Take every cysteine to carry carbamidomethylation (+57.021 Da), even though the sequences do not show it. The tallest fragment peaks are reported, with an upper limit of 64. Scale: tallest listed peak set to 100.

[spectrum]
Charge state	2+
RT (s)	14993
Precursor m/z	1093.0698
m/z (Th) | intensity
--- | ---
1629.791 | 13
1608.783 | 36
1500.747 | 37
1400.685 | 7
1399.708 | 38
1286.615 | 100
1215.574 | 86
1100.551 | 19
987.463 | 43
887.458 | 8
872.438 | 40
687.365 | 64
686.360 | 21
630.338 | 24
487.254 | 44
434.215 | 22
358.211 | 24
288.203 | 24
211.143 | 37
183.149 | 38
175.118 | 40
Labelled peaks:
- 175.118: y1+
- 183.149: internal-PL-CO
- 211.143: internal-PL
- 358.211: internal-PLF
- 434.215: y3+
- 487.254: internal-PLFE
- 630.338: y5+
- 687.365: y6+
- 872.438: y8+
- 987.463: y9+
- 1100.551: y10+
- 1215.574: y11+
- 1286.615: y12+
- 1399.708: y13+
- 1500.747: y14+
- 1629.791: y15+
Call: VVPLFETLADLDNAGPVMQR
Match confidence: 99%
Other candidates: none found
Chemical formula: C97H157N25O30S | Intensity explained: 87% | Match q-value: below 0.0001 | Source protein: Phosphoenolpyruvate carboxylase (ppc, Q88MR4) | Protein positions: 497-516 | Precursor neutral mass: 2184.125 Da | Order taken from the database: V1-F5, N13-A14, P16-V17, M18-Q19

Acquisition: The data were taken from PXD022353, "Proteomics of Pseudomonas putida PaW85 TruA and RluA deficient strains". The sample material stems from Pseudomonas putida KT2440. The sample: strain: PaW85 (KT2440 isogenic); material: whole cells; genotype: rluA deletion; medium: M9 glucose + casamino acids; time: mid-log phase. Enzyme: trypsin. For these measurements the instrument was LTQ Orbitrap XL.